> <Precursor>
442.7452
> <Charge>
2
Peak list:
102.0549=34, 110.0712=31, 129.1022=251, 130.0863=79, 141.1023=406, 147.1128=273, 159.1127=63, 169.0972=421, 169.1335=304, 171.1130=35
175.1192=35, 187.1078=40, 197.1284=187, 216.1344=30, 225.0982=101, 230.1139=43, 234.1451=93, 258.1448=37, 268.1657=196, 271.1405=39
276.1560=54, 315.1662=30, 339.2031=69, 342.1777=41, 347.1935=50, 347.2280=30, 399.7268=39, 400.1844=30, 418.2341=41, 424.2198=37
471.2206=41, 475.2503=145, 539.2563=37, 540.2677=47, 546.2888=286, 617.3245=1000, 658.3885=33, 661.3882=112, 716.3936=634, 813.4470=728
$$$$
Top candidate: APVAAGAAEK - 99%
PTMs: none | Theoretical neutral mass: 883.4763 Da | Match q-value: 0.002 | Protein: Histone H2B (H2b, A2IBL2)
Fragment annotation:
y7	617.3245
y9	813.4470
y8	716.3936
b2	169.0972
a2	141.1023
internal PV-CO	169.1335
y6	546.2888
y1	147.1128
y1-H2O	129.1022
b3	268.1657
internal PV	197.1284
y5	475.2503
y1-NH3	130.0863
b4	339.2031
y2	276.1560
y3	347.1935
y4	418.2341
internal AAGA	271.1405
y2-H2O	258.1448
internal VA	171.1130
E immonium	102.0549

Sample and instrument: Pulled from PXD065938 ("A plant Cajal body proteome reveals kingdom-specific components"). The origin of the sample is Nicotiana benthamiana. Conditions of this sample: material: leaf nuclear fractions and isolated Cajal bodies; extract: fluorescence-activated sorted nuclei and particles, crosslink reversed; method: label-free, Orbitrap Exploris 480, top20 HCD; pooled peak list. The proteins had been digested by trypsin. Fragment peaks have been charge-reduced to 1+ wherever their charge could be determined.